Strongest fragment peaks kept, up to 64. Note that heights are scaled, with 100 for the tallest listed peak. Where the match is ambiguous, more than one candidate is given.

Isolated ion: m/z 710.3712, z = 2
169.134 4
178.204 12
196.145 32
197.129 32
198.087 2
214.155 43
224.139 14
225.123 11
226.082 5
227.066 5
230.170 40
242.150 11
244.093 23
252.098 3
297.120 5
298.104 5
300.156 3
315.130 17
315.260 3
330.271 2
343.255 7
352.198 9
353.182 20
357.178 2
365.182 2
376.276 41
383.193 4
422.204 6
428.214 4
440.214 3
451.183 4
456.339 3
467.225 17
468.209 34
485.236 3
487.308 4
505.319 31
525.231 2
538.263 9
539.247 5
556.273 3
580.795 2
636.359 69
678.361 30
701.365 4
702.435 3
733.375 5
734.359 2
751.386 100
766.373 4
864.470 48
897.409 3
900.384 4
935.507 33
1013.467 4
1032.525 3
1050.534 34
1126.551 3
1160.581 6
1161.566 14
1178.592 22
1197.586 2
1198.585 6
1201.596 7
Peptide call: QIQDAIDMEK[TMT6plex], probability 99%
Monoisotopic mass: 1418.7278 Da
Mass error: +0.0 ppm
Intensity explained: 77%
Cleavages seen: 8 of 9
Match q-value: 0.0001
Residues the ladder does not order: Q1-I2
Peak assignments:
a2	214.155
b2-H2O	224.139
b2-NH3	225.123
intact tag	230.170
b2	242.150
QD internal	244.093
DAI internal	300.156
QDA internal	315.130
b3-H2O	352.198
b3-NH3	353.182
IQD internal	357.178
y1	376.276
IQDA internal	428.214
b4-H2O	467.225
b4-NH3	468.209
b4	485.236
y2-H2O	487.308
y2	505.319
b5-H2O	538.263
b5-NH3	539.247
b5	556.273
y8-H2O++	580.795
y3	636.359
precursor-H2O++	701.365
y4-H2O	733.375
y4-NH3	734.359
y4	751.386
b7-H2O	766.373
y5	864.470
b8-H2O	897.409
y6	935.507
y7-H2O	1032.525
y7	1050.534
y8-H2O	1160.581
y8-NH3	1161.566
y8	1178.592

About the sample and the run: The specimen is from Mus musculus. Sample details: run type: fraction series; material: liver; genotype: Hlcs floxed; time: 24 h fasted; tmt mix: eGFP-injected control and iCre-injected Hlcs liver knockout; fraction: 7. The proteins were cleaved with trypsin. Instrument = Orbitrap Fusion Lumos; fragmentation = HCD.